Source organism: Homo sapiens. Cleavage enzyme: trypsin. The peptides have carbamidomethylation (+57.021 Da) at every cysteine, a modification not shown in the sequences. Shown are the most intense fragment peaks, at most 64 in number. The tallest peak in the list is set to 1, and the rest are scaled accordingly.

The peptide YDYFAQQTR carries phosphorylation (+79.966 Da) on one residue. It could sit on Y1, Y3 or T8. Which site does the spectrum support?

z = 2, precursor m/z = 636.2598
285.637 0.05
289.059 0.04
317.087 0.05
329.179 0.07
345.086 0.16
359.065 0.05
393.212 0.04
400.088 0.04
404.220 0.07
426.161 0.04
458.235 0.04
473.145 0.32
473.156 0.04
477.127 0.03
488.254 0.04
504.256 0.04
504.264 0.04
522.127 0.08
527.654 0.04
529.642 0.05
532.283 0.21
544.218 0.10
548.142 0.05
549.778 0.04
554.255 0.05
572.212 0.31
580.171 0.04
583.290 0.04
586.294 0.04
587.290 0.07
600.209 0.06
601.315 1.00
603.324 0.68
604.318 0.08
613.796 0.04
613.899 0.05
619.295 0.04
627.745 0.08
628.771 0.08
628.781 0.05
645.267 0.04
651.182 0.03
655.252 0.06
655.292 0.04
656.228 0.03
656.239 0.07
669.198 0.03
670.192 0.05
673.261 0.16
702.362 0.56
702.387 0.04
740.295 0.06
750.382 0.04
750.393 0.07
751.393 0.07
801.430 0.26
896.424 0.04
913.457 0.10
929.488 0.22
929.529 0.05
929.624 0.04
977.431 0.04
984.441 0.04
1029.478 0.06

The modified site is Y1, giving Y[+79.9663]DYFAQQTR. Looking at b(2) at 359.065 and y(7) at 913.457, the match is with Y1, not with Y3. For y(4) at 532.283, y(5) at 603.324 and y(7) at 913.457, Y1 gives a match and placement on T8 gives none.

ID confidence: 98%
Labelled peaks:
359.065,b(2)
522.127,b(3)
532.283,y(4)
586.294,y(5)-NH3
603.324,y(5)
627.745,p-NH3^2+
651.182,b(4)-H2O
669.198,b(4)
750.393,y(6)
896.424,y(7)-NH3
913.457,y(7)